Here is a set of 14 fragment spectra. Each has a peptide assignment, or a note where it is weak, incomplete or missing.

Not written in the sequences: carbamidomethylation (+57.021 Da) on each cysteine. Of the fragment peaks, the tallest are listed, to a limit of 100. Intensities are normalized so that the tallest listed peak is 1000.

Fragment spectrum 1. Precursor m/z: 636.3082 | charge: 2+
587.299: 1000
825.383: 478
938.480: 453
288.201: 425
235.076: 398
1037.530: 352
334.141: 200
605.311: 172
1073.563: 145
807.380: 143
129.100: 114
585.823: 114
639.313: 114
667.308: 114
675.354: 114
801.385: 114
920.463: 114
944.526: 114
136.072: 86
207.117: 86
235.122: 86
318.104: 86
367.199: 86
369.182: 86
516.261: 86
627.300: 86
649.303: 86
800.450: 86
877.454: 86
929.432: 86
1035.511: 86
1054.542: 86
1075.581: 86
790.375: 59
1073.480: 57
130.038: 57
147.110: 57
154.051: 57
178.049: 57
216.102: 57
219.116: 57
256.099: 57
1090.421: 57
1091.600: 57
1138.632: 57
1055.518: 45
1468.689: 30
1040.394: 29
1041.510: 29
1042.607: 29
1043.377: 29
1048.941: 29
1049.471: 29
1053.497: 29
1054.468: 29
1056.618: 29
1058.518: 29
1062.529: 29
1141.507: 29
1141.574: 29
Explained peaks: none
Call: unknown

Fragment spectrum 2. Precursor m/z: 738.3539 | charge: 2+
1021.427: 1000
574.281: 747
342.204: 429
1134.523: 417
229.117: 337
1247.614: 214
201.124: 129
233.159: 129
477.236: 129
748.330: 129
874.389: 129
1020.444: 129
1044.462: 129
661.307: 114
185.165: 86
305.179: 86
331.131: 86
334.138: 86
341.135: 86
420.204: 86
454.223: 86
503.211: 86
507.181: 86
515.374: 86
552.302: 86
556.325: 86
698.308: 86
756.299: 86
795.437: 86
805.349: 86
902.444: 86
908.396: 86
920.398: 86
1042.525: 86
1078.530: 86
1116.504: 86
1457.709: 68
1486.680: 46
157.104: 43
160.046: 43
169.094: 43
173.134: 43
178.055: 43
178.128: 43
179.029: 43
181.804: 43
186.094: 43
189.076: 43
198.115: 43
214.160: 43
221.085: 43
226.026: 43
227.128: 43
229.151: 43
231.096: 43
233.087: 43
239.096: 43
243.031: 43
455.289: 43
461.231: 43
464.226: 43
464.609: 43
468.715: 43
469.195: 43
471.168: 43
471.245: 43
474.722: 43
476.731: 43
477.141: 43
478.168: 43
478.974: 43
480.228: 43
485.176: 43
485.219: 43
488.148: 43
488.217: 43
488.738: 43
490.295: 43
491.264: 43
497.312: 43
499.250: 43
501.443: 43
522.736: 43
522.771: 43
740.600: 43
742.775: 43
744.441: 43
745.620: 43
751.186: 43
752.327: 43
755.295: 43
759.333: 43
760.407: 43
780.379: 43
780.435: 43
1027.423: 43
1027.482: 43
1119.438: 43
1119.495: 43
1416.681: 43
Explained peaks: none
Call: no reliable match

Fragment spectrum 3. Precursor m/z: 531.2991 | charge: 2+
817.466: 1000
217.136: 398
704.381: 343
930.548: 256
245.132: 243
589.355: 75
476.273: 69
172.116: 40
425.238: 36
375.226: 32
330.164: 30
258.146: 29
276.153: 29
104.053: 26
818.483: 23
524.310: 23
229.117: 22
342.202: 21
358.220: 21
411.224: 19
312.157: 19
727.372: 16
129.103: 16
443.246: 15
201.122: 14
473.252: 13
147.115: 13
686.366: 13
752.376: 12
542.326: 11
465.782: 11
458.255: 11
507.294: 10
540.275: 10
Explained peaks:
  147.115 y1 +K
  276.153 y2 +E
  476.273 y4 +SL
  817.466 y7 +VLE
  930.548 y8 +L
  465.782 y8++
  245.132 b2 +ML
  129.103 y1-H2O
  258.146 y2-H2O
  458.255 y4-H2O
  217.136 a2
  201.122 int(SL)
  312.157 int(LES-H2O)
  330.164 int(LES)
  342.202 int(VLE)
  104.053 Imm-M
Call: MLVLESLEK, possible, 40%; or MLLVESLEK, unlikely, 35%; or none of these, unlikely, 25%
Two adjacent residues could be the other way round.

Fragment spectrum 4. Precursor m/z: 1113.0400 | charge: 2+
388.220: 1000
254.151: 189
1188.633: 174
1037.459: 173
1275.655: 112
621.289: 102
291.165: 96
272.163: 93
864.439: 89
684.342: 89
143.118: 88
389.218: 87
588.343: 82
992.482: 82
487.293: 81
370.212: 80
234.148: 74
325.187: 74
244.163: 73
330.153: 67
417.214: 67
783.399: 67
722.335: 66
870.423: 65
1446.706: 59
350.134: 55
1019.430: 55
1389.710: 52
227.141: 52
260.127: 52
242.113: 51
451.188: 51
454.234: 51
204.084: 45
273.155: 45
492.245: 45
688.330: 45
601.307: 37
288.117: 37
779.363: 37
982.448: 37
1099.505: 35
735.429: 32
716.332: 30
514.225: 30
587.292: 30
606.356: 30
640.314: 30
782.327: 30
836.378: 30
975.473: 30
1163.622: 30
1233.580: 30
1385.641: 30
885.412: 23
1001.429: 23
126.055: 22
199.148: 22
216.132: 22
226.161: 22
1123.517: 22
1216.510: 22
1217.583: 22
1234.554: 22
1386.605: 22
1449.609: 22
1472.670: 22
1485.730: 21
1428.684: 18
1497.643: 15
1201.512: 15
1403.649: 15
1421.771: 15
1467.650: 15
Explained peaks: none
Call: unassigned

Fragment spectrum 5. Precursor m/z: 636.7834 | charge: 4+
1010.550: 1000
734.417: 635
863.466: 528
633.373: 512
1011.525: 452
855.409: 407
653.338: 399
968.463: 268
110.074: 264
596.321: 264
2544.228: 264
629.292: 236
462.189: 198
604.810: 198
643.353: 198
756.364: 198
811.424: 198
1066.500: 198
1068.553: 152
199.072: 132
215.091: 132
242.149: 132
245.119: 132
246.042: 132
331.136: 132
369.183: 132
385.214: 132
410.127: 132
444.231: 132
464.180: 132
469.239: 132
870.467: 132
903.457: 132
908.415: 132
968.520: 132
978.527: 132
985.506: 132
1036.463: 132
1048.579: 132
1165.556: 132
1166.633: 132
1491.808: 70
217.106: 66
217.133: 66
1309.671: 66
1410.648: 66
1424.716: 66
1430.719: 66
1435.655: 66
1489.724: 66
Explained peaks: none
Call: unknown

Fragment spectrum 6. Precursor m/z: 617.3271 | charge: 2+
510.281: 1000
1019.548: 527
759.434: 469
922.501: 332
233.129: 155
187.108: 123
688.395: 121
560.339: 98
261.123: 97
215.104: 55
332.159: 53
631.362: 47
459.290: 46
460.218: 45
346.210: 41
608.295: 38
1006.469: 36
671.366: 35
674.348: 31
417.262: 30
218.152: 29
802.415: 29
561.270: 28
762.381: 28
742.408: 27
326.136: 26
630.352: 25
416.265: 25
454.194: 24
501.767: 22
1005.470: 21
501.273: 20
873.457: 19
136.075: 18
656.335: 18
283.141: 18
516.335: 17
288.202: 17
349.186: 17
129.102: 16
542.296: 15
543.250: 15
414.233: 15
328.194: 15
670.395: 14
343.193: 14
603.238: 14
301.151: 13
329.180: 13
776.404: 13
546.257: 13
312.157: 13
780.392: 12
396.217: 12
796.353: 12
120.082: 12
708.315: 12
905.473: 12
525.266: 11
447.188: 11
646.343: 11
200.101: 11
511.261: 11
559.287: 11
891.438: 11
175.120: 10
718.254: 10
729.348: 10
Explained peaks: none
Call: not identified

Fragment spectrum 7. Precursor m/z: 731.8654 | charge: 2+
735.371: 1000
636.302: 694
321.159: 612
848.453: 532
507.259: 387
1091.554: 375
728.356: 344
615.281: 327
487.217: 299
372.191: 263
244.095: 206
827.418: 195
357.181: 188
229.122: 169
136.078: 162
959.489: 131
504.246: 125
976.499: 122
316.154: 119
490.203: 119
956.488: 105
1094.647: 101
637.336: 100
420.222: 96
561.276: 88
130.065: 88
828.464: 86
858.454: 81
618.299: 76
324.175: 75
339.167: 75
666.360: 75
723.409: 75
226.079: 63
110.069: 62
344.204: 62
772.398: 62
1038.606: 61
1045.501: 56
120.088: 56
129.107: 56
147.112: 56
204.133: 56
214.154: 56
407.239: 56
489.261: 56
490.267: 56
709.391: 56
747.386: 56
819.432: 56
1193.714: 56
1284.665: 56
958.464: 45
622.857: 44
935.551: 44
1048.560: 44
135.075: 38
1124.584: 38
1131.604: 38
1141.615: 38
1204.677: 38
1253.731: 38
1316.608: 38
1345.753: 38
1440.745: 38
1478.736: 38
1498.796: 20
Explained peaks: none
Call: not identified

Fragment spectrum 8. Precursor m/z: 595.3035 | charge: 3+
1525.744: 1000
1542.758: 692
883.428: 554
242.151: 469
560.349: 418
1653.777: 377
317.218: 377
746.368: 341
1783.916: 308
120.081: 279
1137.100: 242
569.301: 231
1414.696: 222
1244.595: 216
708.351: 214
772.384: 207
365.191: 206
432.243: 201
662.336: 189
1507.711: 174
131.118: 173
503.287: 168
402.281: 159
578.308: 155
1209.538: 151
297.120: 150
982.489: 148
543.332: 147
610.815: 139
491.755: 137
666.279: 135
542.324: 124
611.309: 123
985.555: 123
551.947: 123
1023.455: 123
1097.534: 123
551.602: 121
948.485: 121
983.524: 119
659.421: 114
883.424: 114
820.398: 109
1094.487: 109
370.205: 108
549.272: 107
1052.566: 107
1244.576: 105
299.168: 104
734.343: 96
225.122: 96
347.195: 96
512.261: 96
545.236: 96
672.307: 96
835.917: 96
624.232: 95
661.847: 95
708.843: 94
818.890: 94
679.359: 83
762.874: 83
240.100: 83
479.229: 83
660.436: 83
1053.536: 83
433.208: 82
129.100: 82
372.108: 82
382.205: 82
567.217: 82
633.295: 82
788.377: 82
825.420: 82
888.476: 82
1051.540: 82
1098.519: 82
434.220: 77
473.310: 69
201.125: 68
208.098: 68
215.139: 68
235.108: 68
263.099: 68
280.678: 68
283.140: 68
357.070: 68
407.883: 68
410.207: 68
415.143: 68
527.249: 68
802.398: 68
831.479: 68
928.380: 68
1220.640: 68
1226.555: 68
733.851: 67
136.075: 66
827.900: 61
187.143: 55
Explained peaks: none
Call: none found

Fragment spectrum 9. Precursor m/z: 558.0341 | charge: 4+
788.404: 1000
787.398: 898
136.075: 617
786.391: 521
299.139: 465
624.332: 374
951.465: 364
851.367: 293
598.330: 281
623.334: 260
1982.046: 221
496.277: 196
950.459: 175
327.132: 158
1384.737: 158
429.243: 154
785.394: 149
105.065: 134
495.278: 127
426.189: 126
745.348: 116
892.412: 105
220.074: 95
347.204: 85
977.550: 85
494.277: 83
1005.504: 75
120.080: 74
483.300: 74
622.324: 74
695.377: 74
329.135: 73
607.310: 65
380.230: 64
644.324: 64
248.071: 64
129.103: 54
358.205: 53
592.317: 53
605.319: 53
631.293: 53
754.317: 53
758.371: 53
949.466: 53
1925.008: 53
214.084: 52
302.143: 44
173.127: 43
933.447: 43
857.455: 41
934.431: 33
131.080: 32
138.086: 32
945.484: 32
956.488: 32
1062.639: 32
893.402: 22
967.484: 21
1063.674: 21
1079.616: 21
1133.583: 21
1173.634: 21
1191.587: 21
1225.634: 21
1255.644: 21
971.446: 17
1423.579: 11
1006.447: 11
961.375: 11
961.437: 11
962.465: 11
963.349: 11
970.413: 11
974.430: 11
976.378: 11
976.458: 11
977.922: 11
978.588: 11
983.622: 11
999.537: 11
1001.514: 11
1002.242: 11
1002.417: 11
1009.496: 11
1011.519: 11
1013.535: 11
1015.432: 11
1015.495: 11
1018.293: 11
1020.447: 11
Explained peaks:
  429.243 y4
  631.293 y6 +SD
  745.348 y7 +N
  892.412 y8 +F
  1005.504 y9 +I
  1133.583 y10 +K
  1384.737 y13 +PPG
  623.334 y17+++
  1925.008 y18 +G
  1982.046 y19 +G
  248.071 b2 +SC
  129.103 y1-H2O
  220.074 a2
  120.080 Imm-F
Call: SCGGVLRDPPGKIFNSDGPQK, probable, 95%

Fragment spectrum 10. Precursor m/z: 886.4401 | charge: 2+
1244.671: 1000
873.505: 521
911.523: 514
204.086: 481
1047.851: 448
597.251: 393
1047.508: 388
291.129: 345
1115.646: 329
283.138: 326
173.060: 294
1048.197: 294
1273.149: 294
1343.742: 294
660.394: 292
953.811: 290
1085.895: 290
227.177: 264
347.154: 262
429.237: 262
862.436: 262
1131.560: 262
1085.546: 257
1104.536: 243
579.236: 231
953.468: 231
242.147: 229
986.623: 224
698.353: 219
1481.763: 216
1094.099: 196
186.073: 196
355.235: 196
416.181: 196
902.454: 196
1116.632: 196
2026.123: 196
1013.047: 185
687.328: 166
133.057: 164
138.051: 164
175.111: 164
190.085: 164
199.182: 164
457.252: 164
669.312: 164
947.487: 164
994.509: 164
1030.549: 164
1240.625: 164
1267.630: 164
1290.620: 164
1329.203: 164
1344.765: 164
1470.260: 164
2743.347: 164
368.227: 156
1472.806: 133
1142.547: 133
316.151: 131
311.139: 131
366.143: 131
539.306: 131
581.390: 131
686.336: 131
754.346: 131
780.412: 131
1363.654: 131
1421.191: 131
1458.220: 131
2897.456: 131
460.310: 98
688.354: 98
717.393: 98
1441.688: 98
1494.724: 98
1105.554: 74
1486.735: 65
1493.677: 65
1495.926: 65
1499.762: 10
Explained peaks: none
Call: not identified

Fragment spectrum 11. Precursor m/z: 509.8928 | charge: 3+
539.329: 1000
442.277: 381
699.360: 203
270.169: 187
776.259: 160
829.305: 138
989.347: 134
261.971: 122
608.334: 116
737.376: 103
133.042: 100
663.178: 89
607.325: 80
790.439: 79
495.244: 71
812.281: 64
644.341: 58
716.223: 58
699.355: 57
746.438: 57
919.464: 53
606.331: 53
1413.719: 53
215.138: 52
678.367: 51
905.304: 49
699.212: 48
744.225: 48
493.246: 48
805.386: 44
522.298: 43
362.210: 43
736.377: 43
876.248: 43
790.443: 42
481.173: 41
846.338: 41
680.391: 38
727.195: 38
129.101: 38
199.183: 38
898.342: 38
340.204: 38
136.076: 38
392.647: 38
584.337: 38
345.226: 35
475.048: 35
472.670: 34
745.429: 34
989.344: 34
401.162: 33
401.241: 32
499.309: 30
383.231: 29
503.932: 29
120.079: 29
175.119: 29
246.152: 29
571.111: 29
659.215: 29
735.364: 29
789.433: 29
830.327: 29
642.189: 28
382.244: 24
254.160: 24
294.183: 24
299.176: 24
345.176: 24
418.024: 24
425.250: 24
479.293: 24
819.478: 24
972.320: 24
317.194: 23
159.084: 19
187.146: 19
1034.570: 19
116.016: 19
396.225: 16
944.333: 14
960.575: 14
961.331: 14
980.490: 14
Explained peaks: none
Call: unidentified

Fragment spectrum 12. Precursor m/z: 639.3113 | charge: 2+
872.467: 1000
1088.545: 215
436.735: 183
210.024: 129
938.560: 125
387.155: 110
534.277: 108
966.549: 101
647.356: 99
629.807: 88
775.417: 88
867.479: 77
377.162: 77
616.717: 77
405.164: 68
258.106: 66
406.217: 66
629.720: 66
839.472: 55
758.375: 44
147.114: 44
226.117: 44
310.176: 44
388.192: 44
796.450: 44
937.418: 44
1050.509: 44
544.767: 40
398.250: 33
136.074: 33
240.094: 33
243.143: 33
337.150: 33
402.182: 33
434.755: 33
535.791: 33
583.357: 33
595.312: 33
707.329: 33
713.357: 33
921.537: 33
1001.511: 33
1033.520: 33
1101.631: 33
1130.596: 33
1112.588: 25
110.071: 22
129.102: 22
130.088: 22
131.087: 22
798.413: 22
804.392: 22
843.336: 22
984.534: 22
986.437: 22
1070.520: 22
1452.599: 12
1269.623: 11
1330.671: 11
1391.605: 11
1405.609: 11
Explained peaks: none
Call: no reliable match

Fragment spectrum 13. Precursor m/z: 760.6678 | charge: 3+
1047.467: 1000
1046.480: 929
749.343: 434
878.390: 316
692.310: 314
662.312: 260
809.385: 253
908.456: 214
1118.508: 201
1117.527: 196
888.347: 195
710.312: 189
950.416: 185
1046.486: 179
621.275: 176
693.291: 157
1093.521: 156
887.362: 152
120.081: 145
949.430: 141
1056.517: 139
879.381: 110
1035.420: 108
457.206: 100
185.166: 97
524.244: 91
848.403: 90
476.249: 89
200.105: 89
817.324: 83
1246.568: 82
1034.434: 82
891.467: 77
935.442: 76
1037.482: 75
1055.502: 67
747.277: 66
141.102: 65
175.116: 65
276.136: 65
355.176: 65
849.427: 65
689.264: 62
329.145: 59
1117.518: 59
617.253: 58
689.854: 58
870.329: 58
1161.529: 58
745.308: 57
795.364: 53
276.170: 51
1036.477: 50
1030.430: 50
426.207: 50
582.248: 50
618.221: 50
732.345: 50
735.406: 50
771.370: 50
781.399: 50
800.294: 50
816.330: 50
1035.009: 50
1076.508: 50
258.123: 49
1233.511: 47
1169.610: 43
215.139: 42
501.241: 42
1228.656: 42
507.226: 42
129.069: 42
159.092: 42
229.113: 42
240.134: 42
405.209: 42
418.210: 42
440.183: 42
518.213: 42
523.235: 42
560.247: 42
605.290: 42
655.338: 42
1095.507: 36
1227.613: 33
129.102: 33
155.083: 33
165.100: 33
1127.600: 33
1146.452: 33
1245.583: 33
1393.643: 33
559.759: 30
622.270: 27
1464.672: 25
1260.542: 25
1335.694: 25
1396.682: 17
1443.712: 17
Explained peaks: none
Call: unassigned

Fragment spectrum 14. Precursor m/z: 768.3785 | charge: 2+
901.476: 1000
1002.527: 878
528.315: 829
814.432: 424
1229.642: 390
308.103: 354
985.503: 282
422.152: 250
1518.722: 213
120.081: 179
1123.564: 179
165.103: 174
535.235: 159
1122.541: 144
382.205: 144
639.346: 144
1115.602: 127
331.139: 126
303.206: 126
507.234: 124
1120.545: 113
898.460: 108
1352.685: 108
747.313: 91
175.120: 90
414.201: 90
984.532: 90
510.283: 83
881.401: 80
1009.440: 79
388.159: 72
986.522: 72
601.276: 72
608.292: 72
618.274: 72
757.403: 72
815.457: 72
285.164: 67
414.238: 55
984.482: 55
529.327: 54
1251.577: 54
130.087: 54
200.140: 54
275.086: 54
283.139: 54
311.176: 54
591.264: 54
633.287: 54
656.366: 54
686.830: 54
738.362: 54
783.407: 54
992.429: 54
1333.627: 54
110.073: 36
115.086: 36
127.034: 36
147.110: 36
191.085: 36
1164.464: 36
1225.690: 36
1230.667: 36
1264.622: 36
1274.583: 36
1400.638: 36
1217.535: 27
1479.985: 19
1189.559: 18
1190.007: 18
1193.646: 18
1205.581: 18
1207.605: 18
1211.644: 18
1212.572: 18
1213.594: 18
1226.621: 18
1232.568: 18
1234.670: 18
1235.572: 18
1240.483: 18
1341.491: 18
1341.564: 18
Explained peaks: none
Call: not identified

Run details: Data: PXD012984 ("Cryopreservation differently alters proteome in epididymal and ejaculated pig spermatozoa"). The sample originates from Sus scrofa domesticus. The study compares the proteome of fresh and frozen-thawed boar spermatozoa taken from the cauda epididymis and from the ejaculate of the same boars, which differ in how well they survive freezing. Four sperm sources (fresh and frozen-thawed, epididymal and ejaculated) were quantified by SWATH with three technical replicates each. Recorded for this sample: material: spermatozoa. Digestion protease: trypsin. Data acquired on TripleTOF 5600.